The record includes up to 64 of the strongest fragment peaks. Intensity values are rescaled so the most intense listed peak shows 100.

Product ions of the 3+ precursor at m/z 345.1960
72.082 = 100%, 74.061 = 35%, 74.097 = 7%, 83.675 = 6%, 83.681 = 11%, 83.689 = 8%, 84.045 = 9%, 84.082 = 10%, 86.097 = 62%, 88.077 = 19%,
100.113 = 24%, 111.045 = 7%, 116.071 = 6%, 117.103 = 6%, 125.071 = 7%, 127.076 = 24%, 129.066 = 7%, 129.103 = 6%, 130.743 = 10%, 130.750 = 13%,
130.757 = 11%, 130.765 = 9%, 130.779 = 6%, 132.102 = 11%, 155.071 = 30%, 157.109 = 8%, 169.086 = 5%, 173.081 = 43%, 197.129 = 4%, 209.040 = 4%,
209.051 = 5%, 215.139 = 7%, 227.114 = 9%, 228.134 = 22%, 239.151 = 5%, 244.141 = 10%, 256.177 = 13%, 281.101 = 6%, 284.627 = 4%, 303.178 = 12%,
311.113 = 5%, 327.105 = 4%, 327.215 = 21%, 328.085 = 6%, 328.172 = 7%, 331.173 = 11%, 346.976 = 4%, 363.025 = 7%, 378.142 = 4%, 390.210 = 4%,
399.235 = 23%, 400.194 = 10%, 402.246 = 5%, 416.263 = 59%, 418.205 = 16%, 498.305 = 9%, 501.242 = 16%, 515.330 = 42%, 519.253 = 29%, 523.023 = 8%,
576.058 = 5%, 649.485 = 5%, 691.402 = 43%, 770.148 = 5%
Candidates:
#1 SRSSTVRQI (99%)
Formula: C41H76N16O15
Theoretical neutral mass: 1032.5676 Da
Share of listed intensity explained: 51%
Species: Homo sapiens
Neutral mass: 1032.566 Da
Order taken from the database: S1-R2, R7-Q8
Fragment ions:
mz,ion
72.082,imm V
74.061,imm T
84.045,imm Q-17
86.097,imm L/I
132.102,y1
227.114,b2-17
244.141,b2
256.177,VR internal
303.178,a3
331.173,b3
390.210,a4
399.235,y3-17
400.194,b4-18
416.263,y3
418.205,b4
498.305,y4-17
501.242,b5-18
515.330,y4
519.253,b5

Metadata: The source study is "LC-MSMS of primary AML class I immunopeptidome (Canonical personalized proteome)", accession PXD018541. Sample origin: Homo sapiens. Conditions of this sample: material: leukemic blasts; clinical group: acute myeloid leukemia; extract: MHC class I peptides. Prep note: protease digestion skipped. The mass spectrometer used for acquisition was Q Exactive HF.